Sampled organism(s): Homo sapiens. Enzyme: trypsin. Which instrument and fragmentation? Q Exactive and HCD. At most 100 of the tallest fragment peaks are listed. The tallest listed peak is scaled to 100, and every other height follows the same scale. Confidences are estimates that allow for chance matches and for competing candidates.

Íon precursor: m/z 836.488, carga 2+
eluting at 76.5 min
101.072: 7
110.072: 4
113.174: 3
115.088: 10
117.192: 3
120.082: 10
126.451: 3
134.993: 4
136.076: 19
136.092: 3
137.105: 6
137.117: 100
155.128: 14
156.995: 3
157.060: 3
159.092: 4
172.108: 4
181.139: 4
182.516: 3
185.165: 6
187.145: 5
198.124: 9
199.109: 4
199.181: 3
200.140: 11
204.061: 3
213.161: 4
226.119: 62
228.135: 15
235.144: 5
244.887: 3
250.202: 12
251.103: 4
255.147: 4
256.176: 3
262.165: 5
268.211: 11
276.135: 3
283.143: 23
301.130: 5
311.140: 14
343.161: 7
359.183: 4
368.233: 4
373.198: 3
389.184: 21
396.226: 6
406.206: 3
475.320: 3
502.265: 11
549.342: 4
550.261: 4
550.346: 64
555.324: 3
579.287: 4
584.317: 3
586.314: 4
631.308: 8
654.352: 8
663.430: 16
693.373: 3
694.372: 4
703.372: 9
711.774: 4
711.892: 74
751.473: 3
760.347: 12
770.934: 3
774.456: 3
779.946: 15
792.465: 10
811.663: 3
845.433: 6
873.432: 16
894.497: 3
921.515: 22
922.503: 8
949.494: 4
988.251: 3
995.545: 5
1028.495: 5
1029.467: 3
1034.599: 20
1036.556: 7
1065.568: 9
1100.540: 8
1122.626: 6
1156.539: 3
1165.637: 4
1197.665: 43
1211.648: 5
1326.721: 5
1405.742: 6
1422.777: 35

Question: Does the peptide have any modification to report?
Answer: Yes. On the peptide: a heavy SILAC label on K2 and a heavy SILAC label on K14.

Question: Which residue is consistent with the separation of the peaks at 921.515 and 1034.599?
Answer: The step is 113.084; leucine or isoleucine (L/I) has residue mass 113.084 and matches it.

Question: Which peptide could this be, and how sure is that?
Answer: LK[Label:13C(6)15N(2)]PQYLEELPGQLK[Label:13C(6)15N(2)]
Estimated confidence: almost certain
Alternative assignments: none in contention

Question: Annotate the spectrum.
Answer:
  101.072 immonium Q
  136.076 immonium Y
  137.117 y1-H2O
  155.128 y1
  198.124 int. PQ-CO
  226.119 int. PQ
  250.202 b2
  268.211 y2
  283.143 int. PGQ
  389.184 int. PQY
  396.226 int. LPGQ
  502.265 int. PQYL
  550.346 y5
  631.308 int. PQYLE
  663.430 y6
  694.372 b12-NH3^2
  703.372 y12-NH3^2
  711.892 y12^2
  774.456 y7-H2O
  779.946 y13^2
  921.515 y8
  1034.599 y9
  1122.626 b9
  1197.665 y10
  1405.742 y12-NH3
  1422.777 y12

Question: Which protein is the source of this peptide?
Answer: Glutathione S-transferase Mu 3 (GSTM3, P21266), residues 127 to 140.

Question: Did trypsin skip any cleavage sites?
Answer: None were missed.

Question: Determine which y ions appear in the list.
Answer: y1, y2, y5, y6, y8, y9, y10, y12 and y13.